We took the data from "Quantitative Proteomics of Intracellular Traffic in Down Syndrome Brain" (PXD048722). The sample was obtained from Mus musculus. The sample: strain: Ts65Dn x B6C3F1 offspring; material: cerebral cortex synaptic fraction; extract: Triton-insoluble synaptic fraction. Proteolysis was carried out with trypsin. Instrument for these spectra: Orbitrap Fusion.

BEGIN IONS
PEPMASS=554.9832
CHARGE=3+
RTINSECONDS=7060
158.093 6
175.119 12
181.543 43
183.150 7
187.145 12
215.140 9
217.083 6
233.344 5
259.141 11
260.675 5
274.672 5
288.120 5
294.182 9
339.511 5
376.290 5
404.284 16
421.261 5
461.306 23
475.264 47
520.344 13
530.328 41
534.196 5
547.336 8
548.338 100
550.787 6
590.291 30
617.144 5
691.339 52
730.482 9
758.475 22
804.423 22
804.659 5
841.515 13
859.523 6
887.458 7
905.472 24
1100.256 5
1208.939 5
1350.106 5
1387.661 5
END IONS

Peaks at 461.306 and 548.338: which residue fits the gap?
With a residue mass of 87.032, serine (S) matches the gap of 87.032.

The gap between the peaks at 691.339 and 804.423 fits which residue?
A residue mass of 113.084, that of leucine or isoleucine (L/I), matches the observed gap of 113.084.

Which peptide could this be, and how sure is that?
[+304.2071]-VGSPLTLTDAQTR (near certain)

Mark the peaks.
175.119 → y(1)
475.264 → y(4)
590.291 → y(5)
691.339 → y(6)
804.423 → y(7)
905.472 → y(8)
404.284 → b(1)
461.306 → b(2)
548.338 → b(3)
758.475 → b(5)
859.523 → b(6)
158.093 → y(1)-17
259.141 → y(2)-17
887.458 → y(8)-18
530.328 → b(3)-18
841.515 → b(6)-18
376.290 → a(1)
520.344 → a(3)
730.482 → a(5)
187.145 → int LT-28
215.140 → int LT
217.083 → int TD
288.120 → int TDA

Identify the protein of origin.
Plakophilin-4 (Pkp4, Q68FH0), residues 311 to 323.